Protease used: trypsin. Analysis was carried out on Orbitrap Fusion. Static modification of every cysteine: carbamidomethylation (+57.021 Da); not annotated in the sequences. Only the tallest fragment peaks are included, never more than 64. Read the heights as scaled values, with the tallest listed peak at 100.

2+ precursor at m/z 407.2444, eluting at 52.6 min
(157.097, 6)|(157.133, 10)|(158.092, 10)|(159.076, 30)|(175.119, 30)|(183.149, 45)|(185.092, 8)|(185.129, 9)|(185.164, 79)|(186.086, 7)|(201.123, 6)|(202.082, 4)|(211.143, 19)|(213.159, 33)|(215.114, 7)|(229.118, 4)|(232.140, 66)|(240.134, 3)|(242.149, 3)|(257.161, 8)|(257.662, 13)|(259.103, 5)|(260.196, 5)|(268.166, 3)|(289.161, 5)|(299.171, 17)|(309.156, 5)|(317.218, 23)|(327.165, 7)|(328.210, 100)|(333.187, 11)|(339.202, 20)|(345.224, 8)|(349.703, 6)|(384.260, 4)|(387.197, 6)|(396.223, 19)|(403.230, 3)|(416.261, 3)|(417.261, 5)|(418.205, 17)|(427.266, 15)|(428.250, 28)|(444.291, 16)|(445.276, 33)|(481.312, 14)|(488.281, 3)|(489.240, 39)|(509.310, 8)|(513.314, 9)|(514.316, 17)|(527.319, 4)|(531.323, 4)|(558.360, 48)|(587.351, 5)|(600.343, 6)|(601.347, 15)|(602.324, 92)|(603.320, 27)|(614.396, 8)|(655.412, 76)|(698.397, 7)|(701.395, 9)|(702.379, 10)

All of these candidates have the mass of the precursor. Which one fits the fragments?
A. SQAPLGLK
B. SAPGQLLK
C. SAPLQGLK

C
Matched ions (b and y): 2 for A, 5 for B and 7 for C.

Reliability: secure
Fragment matches:
| m/z | ion |
|---|---|
| 260.196 | y2 |
| 317.218 | y3 |
| 445.276 | y4 |
| 558.360 | y5 |
| 655.412 | y6 |
| 328.210 | y6(2+) |
| 159.076 | b2 |
| 427.266 | y4-H2O |
| 428.250 | y4-NH3 |
| 299.171 | LQG internal |
| 339.202 | PLQ internal |
| 396.223 | PLQG internal |
| 509.310 | PLQGL internal |
Likely also present: LVLAADGR, 2+, precursor 407.74. Ions: y1 175.119, b2 213.159, y2 232.140, y4 418.205, y5 489.240, y6 602.324, y7 701.395